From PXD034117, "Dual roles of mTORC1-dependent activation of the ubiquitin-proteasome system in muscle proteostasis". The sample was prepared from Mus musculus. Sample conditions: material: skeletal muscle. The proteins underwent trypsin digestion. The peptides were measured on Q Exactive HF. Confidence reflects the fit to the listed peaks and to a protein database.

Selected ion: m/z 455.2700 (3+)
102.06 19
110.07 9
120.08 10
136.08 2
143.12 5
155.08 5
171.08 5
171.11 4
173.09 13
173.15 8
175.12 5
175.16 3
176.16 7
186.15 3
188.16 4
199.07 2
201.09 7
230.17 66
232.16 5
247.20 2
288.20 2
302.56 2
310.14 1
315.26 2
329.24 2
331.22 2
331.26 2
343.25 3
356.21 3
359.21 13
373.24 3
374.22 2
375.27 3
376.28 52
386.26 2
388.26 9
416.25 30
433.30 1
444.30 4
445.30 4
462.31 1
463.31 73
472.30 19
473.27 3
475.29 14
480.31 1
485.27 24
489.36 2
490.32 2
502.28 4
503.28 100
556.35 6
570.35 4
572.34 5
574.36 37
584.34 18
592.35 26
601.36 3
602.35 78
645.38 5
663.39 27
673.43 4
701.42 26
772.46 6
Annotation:
y1 +K(tmt)	376.28
y2 +S	463.31
y2++	232.16
y3 +E	592.35
y4 +A	663.39
b1 +(tmt)-W	416.25
b2 +S	503.28
b3 +V	602.35
b4 +V	701.42
b5 +A	772.46
y2-H2O	445.30
y4-H2O	645.38
b2-H2O	485.27
b3-H2O	584.34
a1	388.26
a2	475.29
a3	574.36
a4	673.43
int. VA-CO	143.12
int. VA	171.11
int. AE-CO	173.09
int. AE	201.09
imm(E)	102.06
intact tag	230.17
Best candidate: (tmt)-WSVVAESK(tmt)
Conf.: 0.90
Mods: a TMT 6/10/11-plex tag on the N-terminus and a TMT 6/10/11-plex tag on K8 | Molecular formula: C57[13C]8H104N12[15N]2O17 | Calculated monoisotopic mass: 1362.7913 Da | Cleavages seen: 7 of 7 | Organism: Mus musculus | Precursor neutral mass: 1362.788 Da | Order taken from the database: none